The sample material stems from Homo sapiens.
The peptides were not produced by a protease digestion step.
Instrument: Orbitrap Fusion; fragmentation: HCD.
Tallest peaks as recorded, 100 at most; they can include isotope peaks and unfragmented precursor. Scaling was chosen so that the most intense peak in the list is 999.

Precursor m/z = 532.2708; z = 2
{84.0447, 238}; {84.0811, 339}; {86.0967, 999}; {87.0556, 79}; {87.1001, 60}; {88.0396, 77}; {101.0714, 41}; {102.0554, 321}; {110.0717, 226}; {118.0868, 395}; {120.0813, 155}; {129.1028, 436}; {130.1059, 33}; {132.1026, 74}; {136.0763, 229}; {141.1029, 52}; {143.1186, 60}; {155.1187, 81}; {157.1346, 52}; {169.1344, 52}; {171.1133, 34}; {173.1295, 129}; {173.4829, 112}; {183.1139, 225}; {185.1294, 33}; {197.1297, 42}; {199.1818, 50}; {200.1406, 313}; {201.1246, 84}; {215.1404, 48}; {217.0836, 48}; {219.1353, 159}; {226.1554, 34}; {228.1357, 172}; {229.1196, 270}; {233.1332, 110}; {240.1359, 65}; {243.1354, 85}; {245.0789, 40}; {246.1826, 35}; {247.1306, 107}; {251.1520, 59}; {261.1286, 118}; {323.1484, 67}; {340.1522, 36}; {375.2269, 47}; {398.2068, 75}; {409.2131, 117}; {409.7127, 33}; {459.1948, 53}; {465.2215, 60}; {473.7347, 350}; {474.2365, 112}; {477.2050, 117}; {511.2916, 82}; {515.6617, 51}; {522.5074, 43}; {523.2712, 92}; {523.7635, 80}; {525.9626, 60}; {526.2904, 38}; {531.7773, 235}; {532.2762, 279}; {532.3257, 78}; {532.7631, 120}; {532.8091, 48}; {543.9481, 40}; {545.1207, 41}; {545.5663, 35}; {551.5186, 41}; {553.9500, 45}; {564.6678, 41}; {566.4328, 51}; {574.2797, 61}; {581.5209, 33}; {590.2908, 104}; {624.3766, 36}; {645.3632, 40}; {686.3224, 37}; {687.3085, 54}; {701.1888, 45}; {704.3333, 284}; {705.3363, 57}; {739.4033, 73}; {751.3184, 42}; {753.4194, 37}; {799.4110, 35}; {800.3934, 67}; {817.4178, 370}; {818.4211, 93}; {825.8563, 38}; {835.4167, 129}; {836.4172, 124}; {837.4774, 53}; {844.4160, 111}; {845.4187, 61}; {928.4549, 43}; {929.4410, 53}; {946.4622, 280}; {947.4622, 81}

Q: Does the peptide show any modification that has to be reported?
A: Yes, it is modified: oxidation on M1.

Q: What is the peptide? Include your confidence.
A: M[Oxidation]LSELNLEV (almost certain, 99%)

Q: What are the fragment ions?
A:
m/z 84.04: imm(E-H2O)
m/z 86.10: imm(L/I)
m/z 87.06: imm(N)
m/z 87.10: imm(L/I) 13C
m/z 102.06: imm(E)
m/z 118.09: y1
m/z 197.13: b2-CH4SO
m/z 229.12: y2-H2O
m/z 233.13: a2
m/z 247.13: y2
m/z 261.13: b2
m/z 459.19: b4-H2O
m/z 477.21: b4
m/z 523.27: p-H2O(2+)
m/z 523.76: p-NH3(2+)
m/z 526.29: b5-CH4SO
m/z 532.28: p(2+)
m/z 590.29: b5
m/z 686.32: b6-H2O
m/z 687.31: b6-NH3
m/z 704.33: b6
m/z 705.34: b6 13C
m/z 753.42: b7-CH4SO
m/z 799.41: b7-H2O
m/z 800.39: b7-NH3
m/z 817.42: b7
m/z 818.42: b7 13C
m/z 928.45: b8-H2O
m/z 929.44: b8-NH3
m/z 946.46: b8
m/z 947.46: b8 13C